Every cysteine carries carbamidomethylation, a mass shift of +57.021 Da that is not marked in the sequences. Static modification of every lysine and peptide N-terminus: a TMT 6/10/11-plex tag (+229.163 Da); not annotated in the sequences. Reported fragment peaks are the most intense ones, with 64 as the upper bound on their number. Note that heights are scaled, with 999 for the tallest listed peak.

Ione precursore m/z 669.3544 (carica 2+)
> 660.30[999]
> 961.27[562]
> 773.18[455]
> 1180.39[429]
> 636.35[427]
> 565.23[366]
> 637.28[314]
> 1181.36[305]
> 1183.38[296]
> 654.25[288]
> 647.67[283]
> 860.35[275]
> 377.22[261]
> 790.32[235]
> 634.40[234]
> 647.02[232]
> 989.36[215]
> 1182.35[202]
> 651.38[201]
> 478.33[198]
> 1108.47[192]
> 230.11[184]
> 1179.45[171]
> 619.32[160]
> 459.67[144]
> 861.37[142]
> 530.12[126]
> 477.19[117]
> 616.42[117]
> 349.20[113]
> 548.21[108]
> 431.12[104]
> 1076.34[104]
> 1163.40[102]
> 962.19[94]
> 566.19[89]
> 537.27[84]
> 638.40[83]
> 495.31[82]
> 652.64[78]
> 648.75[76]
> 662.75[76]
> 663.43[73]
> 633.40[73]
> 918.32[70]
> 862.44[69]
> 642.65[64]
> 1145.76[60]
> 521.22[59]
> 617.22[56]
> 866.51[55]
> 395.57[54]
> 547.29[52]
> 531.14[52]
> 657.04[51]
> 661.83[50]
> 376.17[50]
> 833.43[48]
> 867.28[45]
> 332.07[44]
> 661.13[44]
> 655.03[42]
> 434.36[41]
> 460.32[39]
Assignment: FTSPQAGASSR, near certain
Modifications: only the fixed ones
Molecular formula: C54[13C]4H93N16[15N]O19
Calculated mass: 1336.6938 Da
Matched intensity: 47%
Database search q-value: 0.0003
From protein: Cortactin-binding protein 2 (Cttnbp2, B9EJA2)
Residues: 496-506
Organism: Mus musculus
Stretches of unproven order: P4-Q5
Marked peaks: [(477.19, "y5+"), (548.21, "y6+"), (773.18, "y8+"), (860.35, "y9+"), (961.27, "y10+"), (377.22, "b1+"), (478.33, "b2+"), (565.23, "b3+"), (790.32, "b5+"), (918.32, "b7+"), (989.36, "b8+"), (1076.34, "b9+"), (1163.40, "b10+"), (332.07, "y3-NH3+"), (530.12, "y6-H2O+"), (547.29, "b3-H2O+"), (537.27, "a3+"), (634.40, "a4+"), (833.43, "a6+"), (349.20, "a1+ or y3+"), (660.30, "precursor-H2O++"), (566.19, "b3+ isotope"), (962.19, "y10+ isotope")]

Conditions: This one is from Mus musculus. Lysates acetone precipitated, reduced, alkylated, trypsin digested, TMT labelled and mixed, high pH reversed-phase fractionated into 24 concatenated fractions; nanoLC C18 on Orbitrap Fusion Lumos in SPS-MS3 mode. Proteins were digested with trypsin. Fragmentation technique: CID. Fragments were measured at unit resolution, so match them within 0.5 m/z.